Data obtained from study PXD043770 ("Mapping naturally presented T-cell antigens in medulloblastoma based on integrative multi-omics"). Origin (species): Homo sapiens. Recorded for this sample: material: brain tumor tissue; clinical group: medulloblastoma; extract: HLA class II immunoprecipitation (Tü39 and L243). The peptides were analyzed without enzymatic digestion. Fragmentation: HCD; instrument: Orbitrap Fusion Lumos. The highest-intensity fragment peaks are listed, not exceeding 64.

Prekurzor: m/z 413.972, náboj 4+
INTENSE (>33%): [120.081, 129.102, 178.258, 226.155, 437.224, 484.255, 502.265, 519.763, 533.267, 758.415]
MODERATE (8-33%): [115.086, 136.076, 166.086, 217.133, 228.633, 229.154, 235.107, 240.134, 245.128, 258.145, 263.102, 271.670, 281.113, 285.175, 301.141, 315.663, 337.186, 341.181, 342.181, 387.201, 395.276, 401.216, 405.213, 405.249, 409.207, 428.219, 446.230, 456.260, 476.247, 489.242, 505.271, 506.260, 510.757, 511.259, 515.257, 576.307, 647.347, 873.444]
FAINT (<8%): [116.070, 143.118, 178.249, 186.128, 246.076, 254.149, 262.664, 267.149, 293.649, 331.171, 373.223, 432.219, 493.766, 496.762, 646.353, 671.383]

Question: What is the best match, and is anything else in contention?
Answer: {"EKPFISSRTTPKDF": "99%"}

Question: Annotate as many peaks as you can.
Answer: 120.08 = Imm-F, 166.09 = y1, 240.13 = b2-H2O, 258.15 = b2, 263.10 = y2-H2O, 281.11 = y2, 331.17 = internal SSR, 337.19 = b3-H2O, 341.18 = internal PKD, 373.22 = internal KPF, 409.21 = y3, 432.22 = internal SSRT, 476.25 = y8++, 484.26 = b4-H2O, 502.27 = b4, 506.26 = y4, 510.76 = y9-H2O++, 511.26 = y9-H2O++ iso1, 519.76 = y9++, 576.31 = y10++